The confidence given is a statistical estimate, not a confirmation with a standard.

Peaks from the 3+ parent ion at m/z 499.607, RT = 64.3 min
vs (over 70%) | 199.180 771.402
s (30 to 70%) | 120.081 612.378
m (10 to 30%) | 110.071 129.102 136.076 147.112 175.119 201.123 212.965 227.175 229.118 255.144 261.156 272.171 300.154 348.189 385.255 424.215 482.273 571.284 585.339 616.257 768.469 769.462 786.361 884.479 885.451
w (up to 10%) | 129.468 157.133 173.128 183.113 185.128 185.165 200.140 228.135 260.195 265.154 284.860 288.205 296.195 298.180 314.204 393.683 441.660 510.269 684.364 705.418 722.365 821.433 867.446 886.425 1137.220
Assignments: {"Imm-H": 110.071, "y1": 175.119, "y2-NH3": 255.144, "y2": 272.171, "y5-NH3++": 298.180, "y3": 385.255, "b7++": 393.683, "y4-NH3": 482.273, "y5": 612.378, "b5": 616.257, "b7-CH4SO": 722.365, "y7": 768.469, "b7": 786.361, "b8-CH4SO": 821.433}
Peptide candidates:
#1 IHM[Oxidation]MSLGVLNLPR (low, 50%)
#2 IHMM[Oxidation]SLGVLNLPR (low, 50%)
The peaks do not settle the modification site.
Source protein: Fatty acid desaturase 6 (FADS6, A2VE15); Organism: Bos taurus

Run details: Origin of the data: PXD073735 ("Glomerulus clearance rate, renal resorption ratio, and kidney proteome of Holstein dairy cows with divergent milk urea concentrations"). The sample originates from Bos taurus. Conditions of this sample: strain: German Holstein; material: kidney cortex and medulla; medium: total mixed ration, 15% crude protein. The enzyme used for digestion was trypsin. MS instrument: Q Exactive HF.